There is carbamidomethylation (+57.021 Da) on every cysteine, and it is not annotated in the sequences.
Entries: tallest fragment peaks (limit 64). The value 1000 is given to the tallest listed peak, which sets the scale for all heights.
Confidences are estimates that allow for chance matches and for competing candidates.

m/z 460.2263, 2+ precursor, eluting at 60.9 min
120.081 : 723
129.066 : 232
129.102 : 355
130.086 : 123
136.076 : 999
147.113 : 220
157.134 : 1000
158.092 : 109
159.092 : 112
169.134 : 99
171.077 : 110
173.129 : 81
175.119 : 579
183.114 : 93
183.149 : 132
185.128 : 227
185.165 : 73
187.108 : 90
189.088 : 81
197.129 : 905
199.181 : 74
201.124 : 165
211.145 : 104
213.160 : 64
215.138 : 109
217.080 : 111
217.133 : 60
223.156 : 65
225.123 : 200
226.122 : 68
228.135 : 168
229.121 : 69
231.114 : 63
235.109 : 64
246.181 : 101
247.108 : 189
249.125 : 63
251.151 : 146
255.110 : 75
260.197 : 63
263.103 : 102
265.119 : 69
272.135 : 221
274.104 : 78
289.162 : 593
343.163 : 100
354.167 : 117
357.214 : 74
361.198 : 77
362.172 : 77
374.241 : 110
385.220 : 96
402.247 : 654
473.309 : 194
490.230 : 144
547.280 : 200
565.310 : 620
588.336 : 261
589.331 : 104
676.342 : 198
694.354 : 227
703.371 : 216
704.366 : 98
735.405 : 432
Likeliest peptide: TDGVWWR
Certainty: probable, 90%
Molecular formula: C43H58N12O11
Mass error: +3.5 ppm
Explained intensity: 12%
Precursor neutral mass: 918.438 Da
Fragment matches: 158.09: y1-NH3 | 159.09: immonium W | 175.12: y1 | 189.09: a2 | 217.08: b2 | 274.10: b3 | 361.20: y2 | 547.28: y3 | 703.37: y5

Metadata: organism=Sporothrix sp. Proteolysis: trypsin. Fragmentation by HCD; spectra measured on Orbitrap Exploris 480.